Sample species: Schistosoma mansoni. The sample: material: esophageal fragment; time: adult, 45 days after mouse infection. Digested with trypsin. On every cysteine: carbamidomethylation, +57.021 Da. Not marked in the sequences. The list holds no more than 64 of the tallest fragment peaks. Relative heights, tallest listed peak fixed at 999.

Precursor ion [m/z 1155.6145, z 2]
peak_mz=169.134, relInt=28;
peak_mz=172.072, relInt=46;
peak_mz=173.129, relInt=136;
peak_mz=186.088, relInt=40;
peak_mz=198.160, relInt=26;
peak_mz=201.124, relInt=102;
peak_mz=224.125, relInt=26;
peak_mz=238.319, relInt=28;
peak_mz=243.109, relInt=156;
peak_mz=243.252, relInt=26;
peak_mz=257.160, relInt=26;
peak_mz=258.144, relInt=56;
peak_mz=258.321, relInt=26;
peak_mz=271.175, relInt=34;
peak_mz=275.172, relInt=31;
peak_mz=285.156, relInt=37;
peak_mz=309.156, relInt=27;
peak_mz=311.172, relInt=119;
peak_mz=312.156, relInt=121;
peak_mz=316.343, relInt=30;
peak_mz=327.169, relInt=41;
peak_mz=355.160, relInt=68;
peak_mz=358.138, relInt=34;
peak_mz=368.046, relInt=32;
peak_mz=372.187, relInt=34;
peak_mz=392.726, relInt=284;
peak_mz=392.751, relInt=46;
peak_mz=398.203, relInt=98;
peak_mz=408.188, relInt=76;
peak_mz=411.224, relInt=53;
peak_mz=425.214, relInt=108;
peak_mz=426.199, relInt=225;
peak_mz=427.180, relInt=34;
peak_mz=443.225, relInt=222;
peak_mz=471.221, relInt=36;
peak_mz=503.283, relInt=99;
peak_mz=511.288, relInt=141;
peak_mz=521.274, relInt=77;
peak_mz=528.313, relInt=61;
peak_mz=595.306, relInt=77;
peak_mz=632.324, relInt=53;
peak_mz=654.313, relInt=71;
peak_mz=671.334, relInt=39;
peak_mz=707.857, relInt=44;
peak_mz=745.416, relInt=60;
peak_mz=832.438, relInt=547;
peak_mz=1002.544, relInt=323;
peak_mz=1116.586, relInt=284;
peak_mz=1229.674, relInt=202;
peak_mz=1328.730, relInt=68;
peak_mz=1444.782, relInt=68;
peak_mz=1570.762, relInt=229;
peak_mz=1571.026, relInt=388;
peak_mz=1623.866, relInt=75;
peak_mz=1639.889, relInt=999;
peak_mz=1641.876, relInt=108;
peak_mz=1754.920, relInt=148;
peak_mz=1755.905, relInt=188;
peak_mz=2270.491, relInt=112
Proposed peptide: SLGNAIDPVDVINGISLEDLQK (0.99)
Modifications: none; Elemental formula: C100H168N26O36; Protein: Valine--tRNA ligase (A0A3Q0KJL0); Taxon: Schistosoma mansoni; Order not fixed by the main ion series: S1-L2, P8-D10, G14-I15, D19-L20, Q21-K22
Annotated peaks: y2 (275.17) | y4 (503.28) | y5 (632.32) | y6 (745.42) | y7 (832.44) | y9 (1002.54) | y10 (1116.59) | y11 (1229.67) | y12 (1328.73) | y15 (1639.89) | y16 (1754.92) | b2 (201.12) | b3 (258.14) | b4 (372.19) | b5 (443.23) | b7 (671.33) | y2-H2O (257.16) | b4-NH3 (355.16) | b5-H2O (425.21) | b5-NH3 (426.20) | b7-NH3 (654.31) | a2 (173.13) | internal GN (172.07) | internal NA (186.09) | internal GNA (243.11) | internal LGN (285.16) | internal DPV (312.16) | internal PVDV (411.22) | internal DPVD (427.18)